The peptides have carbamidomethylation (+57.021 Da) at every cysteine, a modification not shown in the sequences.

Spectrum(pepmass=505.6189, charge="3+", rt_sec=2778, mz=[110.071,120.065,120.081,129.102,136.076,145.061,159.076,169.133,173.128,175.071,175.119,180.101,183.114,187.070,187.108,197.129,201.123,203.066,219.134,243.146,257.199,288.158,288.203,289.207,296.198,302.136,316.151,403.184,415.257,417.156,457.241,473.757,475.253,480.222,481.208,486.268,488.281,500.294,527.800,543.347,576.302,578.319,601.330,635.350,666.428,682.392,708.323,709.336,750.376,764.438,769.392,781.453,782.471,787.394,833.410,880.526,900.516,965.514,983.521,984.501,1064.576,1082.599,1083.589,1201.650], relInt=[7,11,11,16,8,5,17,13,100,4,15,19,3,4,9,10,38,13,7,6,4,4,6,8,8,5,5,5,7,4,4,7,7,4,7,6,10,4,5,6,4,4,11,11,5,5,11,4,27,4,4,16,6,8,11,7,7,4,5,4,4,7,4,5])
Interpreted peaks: 173.128 -> a2, 201.123 -> b2, 120.065 -> y1, 601.330 -> y11^2, 296.198 -> b3-H2O, 219.134 -> y2, 415.257 -> y4, 900.516 -> y8, 1082.599 -> b10-H2O, 486.268 -> int(DNKK), 543.347 -> y5, 316.151 -> int(ISD), 302.136 -> int(SDV), 1201.650 -> y11, 403.184 -> int(SISD), 1083.589 -> b10-NH3, 457.241 -> int(VDNK), 500.294 -> y9^2, 183.114 -> b2-H2O
Match: ISISDVDNKKPVVT
Confidence: 0.99
Formula: C66H115N17O23
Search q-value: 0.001
From protein: FRAS1-related extracellular matrix protein 2 (FREM2, Q5SZK8)
Taxon: Homo sapiens
Measured neutral mass: 1513.835 Da
Specificity: one end was not made by the enzyme
Residues the ladder does not order: I1-S2, S4-D5, D7-K9, P11-V12

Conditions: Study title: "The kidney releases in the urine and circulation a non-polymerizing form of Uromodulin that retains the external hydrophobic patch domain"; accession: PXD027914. The origin of the sample is Homo sapiens. Recorded for this sample: material: urine; method: Orbitrap Exploris 480, FAIMS 3 compensation voltages, 180 min gradient. The proteins were cleaved with trypsin. Fragmentation: HCD.